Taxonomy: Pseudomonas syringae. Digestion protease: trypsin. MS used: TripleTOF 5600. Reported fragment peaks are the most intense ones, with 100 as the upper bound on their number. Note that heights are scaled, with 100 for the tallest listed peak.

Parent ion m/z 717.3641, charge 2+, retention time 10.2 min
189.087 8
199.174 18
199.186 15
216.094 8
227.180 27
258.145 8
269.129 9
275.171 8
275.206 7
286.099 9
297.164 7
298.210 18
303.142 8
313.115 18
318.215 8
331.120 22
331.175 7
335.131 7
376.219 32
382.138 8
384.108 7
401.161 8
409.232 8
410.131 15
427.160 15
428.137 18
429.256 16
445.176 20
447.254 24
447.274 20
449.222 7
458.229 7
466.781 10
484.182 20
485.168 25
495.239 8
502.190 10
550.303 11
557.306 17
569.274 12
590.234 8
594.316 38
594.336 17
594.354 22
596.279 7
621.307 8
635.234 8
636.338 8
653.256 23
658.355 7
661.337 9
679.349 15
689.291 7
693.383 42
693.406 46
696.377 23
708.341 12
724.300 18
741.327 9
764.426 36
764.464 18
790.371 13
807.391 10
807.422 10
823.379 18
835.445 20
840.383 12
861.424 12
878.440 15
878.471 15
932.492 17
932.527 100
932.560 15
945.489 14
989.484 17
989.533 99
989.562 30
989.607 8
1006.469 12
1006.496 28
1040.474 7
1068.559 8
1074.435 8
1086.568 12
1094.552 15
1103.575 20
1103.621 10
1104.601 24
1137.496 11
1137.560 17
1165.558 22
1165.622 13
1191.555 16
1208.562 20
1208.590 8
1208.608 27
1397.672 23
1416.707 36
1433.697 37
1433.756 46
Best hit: GGDTNGPAAVFATQK
Confidence in the match: 0.90
PTMs: none; Calculated monoisotopic mass: 1432.6947 Da; Cleavages seen: 9 of 14; Observed mass: 1432.714 Da; Residues the ladder does not order: G1-T4, P7-A8, Q14-K15
Marked peaks: 258.145: y2-17 | 275.171: y2 | 313.115: b4-18 | 331.120: b4 | 376.219: y3 | 409.232: y8-18(2+) | 427.160: b5-18 | 428.137: b5-17 | 445.176: b5 | 447.254: y4 | 484.182: b6-18 | 485.168: b6-17 | 502.190: b6 | 557.306: internal PAAVFA | 594.316: y5 | 653.256: b8-17 | 693.383: y6 | 708.341: p-18(2+) | 724.300: b9-17 | 741.327: b9 | 764.426: y7 | 840.383: b10 | 932.527: y9 | 989.533: y10 | 1040.474: b12-18 | 1086.568: y11-17 | 1103.575: y11 | 1433.697: p